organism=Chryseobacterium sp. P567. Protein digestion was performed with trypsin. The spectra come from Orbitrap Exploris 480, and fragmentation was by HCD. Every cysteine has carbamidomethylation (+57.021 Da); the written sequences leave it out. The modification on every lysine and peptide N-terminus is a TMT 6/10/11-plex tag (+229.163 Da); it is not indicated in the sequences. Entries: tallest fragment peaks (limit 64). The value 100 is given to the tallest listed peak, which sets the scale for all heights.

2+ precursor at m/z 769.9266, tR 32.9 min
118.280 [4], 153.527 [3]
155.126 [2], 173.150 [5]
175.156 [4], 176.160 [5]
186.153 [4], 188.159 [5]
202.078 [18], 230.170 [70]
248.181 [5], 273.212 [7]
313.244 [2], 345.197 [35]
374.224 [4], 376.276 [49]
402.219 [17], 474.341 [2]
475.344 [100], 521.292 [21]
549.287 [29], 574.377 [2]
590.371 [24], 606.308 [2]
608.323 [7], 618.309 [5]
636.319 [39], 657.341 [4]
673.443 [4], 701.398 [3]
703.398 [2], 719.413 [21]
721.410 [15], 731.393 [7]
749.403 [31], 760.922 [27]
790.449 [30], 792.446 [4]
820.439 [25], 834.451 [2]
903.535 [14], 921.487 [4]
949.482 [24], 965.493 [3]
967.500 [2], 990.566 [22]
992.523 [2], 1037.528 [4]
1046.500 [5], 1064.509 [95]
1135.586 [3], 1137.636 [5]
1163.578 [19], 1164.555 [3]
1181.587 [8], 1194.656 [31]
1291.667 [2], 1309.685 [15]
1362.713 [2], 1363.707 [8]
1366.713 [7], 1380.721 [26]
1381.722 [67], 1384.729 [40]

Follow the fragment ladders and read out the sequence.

Precursor (2+) at m/z 769.9266: neutral mass 1537.839 Da.

y series (read from the C-terminus; start 19.018, water plus a proton):
y1 376.276: +357.258 = K(+229.16)
y2 475.344: +99.068 = V
y3 590.371: +115.027 = D
y4 719.413: +129.042 = E
y5 790.449: +71.036 = A
y6 903.535: +113.086 = L/I
y7 990.566: +87.031 = S
y8 1137.636: +147.070 = F
y9 1194.656: +57.020 = G
How far from the last y ion to MH+? 344.19 = D with the terminal +229.16

The b series goes from the N-terminus, and its starting value is a proton (1.007):
b1 345.197: +344.190 = D with the terminal +229.16
b2 402.219: +57.022 = G
b3 549.287: +147.068 = F
b4 636.319: +87.032 = S
b5 749.403: +113.084 = L/I
b6 820.439: +71.036 = A
b7 949.482: +129.043 = E
b8 1064.509: +115.027 = D
b9 1163.578: +99.069 = V
MH+ minus water minus the last b ion: 357.26 = K(+229.16)

With a calculated mass of 1537.839 Da, DGFSLAEDVK is the matched peptide. These steps cannot tell L from I.

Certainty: 0.99
Marked peaks: whole tag at 230.17, b1 at 345.20, a2 at 374.22, y1 at 376.28, b2 at 402.22, y2 at 475.34, a3 at 521.29, b3 at 549.29, y3 at 590.37, a4 at 608.32, b4-H2O at 618.31, b4 at 636.32, y4-H2O at 701.40, y4 at 719.41, a5 at 721.41, b5-H2O at 731.39, b5 at 749.40, precursor-H2O²⁺ at 760.92, y5 at 790.45, a6 at 792.45, b6 at 820.44, y6 at 903.54, a7 at 921.49, b7 at 949.48, y7 at 990.57, b8-H2O at 1046.50, b8 at 1064.51, a9 at 1135.59, y8 at 1137.64, b9 at 1163.58, y9 at 1194.66